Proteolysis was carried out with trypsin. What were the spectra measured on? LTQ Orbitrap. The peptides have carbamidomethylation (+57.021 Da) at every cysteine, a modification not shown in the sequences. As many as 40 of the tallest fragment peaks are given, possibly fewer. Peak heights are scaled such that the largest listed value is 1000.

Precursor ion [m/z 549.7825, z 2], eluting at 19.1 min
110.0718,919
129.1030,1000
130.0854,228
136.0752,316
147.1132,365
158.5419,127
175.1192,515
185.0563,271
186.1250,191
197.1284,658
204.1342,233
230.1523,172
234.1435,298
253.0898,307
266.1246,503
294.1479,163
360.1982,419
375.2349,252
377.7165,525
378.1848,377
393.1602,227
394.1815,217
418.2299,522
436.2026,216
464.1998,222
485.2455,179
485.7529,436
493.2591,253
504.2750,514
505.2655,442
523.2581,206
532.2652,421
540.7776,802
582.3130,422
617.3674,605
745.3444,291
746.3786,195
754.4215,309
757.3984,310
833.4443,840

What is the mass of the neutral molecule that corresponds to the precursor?
Applying (m/z − 1.00728) × 2 yields 1097.550 Da.

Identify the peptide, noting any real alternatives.
1. AGHGAVTSPSSK, very high

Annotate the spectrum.
147.1132 [y1], 234.1435 [y2], 418.2299 [y4], 505.2655 [y5], 833.4443 [y9], 485.7529 [y10++], 266.1246 [b3], 394.1815 [b5], 493.2591 [b6], 129.1030 [y1-H2O], 130.0854 [y1-NH3], 540.7776 [p-H2O++], 110.0718 [imm(H)]

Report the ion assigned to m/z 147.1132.
m/z 147.1132 is labelled y1, which refers to the last residue (K), charge 1+.

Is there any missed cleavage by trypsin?
There are none.

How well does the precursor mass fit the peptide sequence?
Since the calculated m/z is 549.7805, the error works out to +3.6 ppm.

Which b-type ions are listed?
b3, b5 and b6.